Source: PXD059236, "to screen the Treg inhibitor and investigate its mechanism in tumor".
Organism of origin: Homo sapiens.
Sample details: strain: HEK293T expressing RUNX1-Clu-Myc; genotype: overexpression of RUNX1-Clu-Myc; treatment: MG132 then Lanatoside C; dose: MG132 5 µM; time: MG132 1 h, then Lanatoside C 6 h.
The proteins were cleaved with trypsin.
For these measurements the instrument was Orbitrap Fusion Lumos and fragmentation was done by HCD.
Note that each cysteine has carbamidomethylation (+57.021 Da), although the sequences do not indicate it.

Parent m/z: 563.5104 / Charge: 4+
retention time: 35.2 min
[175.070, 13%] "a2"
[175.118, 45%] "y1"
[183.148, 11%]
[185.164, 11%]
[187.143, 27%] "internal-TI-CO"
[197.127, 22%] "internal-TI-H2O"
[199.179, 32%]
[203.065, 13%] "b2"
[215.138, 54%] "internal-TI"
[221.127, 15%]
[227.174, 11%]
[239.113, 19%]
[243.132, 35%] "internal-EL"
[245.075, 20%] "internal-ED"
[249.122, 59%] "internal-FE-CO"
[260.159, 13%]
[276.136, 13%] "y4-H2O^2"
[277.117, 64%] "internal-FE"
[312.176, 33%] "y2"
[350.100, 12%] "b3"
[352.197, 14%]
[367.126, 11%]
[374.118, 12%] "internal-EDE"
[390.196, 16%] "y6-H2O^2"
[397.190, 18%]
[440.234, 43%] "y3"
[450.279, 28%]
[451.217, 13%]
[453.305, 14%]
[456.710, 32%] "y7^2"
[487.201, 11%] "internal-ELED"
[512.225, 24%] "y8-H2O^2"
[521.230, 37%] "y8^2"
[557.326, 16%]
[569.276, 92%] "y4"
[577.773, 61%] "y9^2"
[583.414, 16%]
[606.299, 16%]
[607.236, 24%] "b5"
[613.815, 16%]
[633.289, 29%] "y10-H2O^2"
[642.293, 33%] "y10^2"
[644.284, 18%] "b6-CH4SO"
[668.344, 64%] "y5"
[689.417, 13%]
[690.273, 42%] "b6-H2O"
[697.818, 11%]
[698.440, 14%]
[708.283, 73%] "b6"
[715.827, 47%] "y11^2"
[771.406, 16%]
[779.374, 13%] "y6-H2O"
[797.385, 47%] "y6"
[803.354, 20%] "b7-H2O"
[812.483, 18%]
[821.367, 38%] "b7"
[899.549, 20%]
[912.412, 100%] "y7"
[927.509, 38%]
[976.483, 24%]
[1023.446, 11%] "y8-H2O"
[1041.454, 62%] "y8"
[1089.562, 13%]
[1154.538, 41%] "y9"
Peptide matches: {"SDM(+15.99)KETIFELEDEVEQHR": "99%"}
PTMs: oxidation on M3 | Calculated monoisotopic mass: 2250.0110 Da | Error: +0.6 ppm | Intensity explained: 76% | Bond coverage: 15 of 17 | Protein's organism: Homo sapiens